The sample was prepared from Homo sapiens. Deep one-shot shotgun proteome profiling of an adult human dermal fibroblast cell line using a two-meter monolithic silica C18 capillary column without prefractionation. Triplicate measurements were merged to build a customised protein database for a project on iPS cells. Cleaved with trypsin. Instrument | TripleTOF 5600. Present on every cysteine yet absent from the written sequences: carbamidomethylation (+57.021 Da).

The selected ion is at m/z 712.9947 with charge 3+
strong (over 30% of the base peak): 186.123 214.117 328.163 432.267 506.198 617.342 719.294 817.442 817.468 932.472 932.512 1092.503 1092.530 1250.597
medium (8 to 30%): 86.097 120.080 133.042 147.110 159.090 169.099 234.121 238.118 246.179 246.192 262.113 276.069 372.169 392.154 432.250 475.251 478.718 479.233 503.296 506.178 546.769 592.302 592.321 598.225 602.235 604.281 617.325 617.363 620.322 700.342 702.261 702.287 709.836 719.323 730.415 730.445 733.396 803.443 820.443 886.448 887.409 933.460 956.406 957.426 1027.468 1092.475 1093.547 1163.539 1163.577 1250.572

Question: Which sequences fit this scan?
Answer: NVNFEDPASACDSINAWVK (prob. 0.99)

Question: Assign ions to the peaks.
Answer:
y1 147.110
y2 246.179
y3 432.267
y4 503.296
y5 617.342
y6 730.415
y7 817.468
y8 932.472
y9 1092.503
y9 2+ 546.769
y10 1163.539
y11 1250.572
y13 2+ 709.836
b2 214.117
b3 328.163
b5 604.281
b6 719.294
b6-NH3 702.261
b9-H2O 956.406
b10-H2O 1027.468
a2 186.123
L/I immonium 86.097
F immonium 120.080
C(cam) immonium 133.042
W immonium 159.090

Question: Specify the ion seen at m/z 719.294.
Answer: m/z 719.294, ion b6, the first 6 residues (NVNFED), charge 1+.